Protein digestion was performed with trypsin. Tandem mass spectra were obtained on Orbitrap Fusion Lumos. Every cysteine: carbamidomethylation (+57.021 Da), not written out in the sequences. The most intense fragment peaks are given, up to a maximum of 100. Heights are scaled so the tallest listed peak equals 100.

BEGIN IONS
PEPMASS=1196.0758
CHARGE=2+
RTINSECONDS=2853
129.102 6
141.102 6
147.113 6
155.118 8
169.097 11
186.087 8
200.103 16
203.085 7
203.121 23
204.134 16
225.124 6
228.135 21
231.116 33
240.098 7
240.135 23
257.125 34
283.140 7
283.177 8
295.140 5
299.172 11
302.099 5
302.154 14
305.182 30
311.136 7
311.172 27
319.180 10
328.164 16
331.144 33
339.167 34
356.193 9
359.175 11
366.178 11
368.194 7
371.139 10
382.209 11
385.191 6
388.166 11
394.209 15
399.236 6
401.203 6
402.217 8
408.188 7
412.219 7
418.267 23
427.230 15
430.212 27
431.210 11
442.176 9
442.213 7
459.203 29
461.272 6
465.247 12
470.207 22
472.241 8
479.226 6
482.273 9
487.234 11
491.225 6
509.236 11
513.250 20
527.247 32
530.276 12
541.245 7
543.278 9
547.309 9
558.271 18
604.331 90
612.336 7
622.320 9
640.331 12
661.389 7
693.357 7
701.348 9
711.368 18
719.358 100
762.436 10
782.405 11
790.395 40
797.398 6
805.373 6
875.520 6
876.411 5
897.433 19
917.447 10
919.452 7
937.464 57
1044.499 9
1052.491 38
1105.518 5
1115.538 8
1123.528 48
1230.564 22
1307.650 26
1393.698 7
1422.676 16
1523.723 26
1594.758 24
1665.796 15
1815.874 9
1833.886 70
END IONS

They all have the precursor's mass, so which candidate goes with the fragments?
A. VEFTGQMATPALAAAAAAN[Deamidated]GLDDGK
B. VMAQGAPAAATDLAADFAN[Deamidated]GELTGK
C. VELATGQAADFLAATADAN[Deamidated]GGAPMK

Final answer: B, VMAQGAPAAATDLAADFAN[Deamidated]GELTGK. Matched ions (b and y): 2 for A, 24 for B and 1 for C.

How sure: 99%
Fragment assignments:
ion	m/z
y1-H2O+	129.10
internal-AP-CO	141.10
y1+	147.11
internal-AP	169.10
internal-QG	186.09
internal-AQ	200.10
internal-MA	203.09
a2+	203.12
y2+	204.13
b2+	231.12
internal-APA	240.14
internal-AQG	257.13
internal-N[Deamidated]GE	302.10
b3+	302.15
y3+	305.18
internal-APAA	311.17
internal-AQGA	328.16
internal-MAQ	331.14
internal-MAQG	388.17
internal-ATDL	401.20
a4+	402.22
internal-PAAAT	412.22
y4+	418.27
b4+	430.21
b5-NH3+	470.21
b5+	487.23
internal-PAAATD	527.25
a6+	530.28
b6-NH3+	541.25
y5+	547.31
b6+	558.27
y6+	604.33
y7-H2O+	701.35
y7+	719.36
y8+	790.40
b9+	797.40
y19++	917.45
y9-H2O+	919.45
y9+	937.46
y10+	1052.49
y11-H2O+	1105.52
y11+	1123.53
y13+	1307.65
y14+	1422.68
y15+	1523.72
y16+	1594.76
y17+	1665.80
y19-H2O+	1815.87
y19+	1833.89